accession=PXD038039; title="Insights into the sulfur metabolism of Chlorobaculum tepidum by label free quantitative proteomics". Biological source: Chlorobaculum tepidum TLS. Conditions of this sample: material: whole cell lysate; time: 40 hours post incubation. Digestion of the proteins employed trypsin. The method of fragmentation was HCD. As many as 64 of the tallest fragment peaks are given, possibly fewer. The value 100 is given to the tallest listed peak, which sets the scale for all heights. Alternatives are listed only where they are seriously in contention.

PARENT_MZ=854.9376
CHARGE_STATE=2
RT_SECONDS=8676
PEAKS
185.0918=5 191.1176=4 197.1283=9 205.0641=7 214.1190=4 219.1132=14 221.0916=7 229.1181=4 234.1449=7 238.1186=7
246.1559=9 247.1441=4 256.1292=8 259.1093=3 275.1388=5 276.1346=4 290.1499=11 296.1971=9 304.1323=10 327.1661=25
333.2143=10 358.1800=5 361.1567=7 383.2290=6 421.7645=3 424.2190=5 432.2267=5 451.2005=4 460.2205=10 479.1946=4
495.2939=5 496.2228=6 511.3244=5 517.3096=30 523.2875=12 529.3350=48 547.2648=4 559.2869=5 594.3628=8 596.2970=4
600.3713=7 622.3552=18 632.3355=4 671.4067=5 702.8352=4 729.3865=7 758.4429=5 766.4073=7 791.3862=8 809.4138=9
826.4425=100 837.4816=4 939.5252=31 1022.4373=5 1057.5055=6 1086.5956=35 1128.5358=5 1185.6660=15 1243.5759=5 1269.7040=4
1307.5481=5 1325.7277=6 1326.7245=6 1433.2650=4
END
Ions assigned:
* 826.4425 = y7
* 1086.5956 = y9
* 939.5252 = y8
* 517.3096 = y4
* 1185.6660 = y10
* 460.2205 = b5-CH4SO
* 304.1323 = internal-VGM[Oxidation]
* 809.4138 = y7-NH3
* 729.3865 = y6
* 221.0916 = b2
* 361.1567 = internal-GVGM[Oxidation]
* 1326.7245 = y12-CH4SO iso1
* 1325.7277 = y12-CH4SO
* 559.2869 = b6-CH4SO
* 451.2005 = internal-GM[Oxidation]VF
* 632.3355 = y5
* 214.1190 = internal-GVG
Rank 1: YGVGM[Oxidation]VFLPPDLTQR
Reliability: secure
Mods: oxidation on M5
Molecular formula: C78H121N19O22S
Theoretical neutral mass: 1707.8654 Da
Cleavages seen: 8 of 14
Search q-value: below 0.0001
Observed mass: 1707.861 Da